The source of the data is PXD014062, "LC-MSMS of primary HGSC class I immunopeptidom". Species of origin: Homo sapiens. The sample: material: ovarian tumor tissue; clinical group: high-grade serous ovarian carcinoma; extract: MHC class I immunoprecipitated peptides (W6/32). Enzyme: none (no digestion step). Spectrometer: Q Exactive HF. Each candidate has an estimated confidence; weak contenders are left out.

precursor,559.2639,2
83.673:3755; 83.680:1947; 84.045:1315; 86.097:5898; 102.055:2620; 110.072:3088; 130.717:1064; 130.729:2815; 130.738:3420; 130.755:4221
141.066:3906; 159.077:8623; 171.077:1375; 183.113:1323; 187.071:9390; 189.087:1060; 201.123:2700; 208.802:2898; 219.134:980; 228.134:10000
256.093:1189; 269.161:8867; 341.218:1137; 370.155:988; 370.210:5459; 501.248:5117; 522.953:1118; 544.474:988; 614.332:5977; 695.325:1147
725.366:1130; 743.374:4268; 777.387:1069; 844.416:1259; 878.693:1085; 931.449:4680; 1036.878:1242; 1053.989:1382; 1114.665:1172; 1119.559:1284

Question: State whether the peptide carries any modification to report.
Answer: No modifications to list.

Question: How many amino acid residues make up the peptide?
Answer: Length: 10 residues.

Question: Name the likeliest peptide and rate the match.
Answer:
1) GESTELMTHL, confident

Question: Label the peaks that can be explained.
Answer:
84.045  imm. E-H2O
86.097  imm. L/I
102.055  imm. E
110.072  imm. H
159.077  a2
171.077  int(ST-H2O)
187.071  b2
189.087  int(ST)
256.093  b3-H2O
269.161  y2
370.155  int(MTH)
370.210  y3
501.248  y4
614.332  y5
725.366  y6-H2O
743.374  y6
844.416  y7
931.449  y8

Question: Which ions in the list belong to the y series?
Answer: y2, y3, y4, y5, y6, y7 and y8.

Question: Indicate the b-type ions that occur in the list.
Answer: b2.

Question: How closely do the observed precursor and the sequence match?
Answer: Compared with the calculated m/z (559.2633), the error amounts to +1.0 ppm.